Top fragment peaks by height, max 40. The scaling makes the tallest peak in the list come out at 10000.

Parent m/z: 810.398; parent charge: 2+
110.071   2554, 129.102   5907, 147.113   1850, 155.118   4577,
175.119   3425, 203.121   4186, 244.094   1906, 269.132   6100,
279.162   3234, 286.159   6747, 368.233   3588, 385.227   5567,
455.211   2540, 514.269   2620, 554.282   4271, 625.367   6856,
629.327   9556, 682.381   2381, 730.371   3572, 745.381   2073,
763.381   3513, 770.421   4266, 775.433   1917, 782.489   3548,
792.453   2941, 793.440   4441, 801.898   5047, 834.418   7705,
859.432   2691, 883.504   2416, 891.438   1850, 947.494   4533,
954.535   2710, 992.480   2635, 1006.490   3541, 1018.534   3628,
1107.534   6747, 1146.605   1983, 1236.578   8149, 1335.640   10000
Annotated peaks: 175.119 is y_1 +R, 763.381 is y_6, 834.418 is y_7 +A, 947.494 is y_8 +I, 1018.534 is y_9 +A, 1146.605 is y_10 +Q, 770.421 is y_7-CH4SO, 883.504 is y_8-CH4SO, 954.535 is y_9-CH4SO, 629.327 is y_11-NH3²⁺, 203.121 is a_2, 801.898 is precursor-NH3²⁺
Proposed sequence: MVDQQAIALM[Oxidation]QEAR, probability 90%
PTMs: oxidation on M10
Backbone bonds with an ion: 6 of 13
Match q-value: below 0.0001
Source protein: Tetratricopeptide TPR_2 repeat protein (Amuc_0610, B2UPH0)
Location: 35-48

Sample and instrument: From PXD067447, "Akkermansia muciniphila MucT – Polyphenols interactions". The sample was sourced from Akkermansia muciniphila ATCC BAA-835. Sample details: strain: MucT (ATCC BAA-835); material: cells; medium: basal medium; treatment: vehicle control; time: 21 h. Protease: trypsin. The peptide ions were fragmented by HCD; the mass spectrometer was Orbitrap Exploris 480.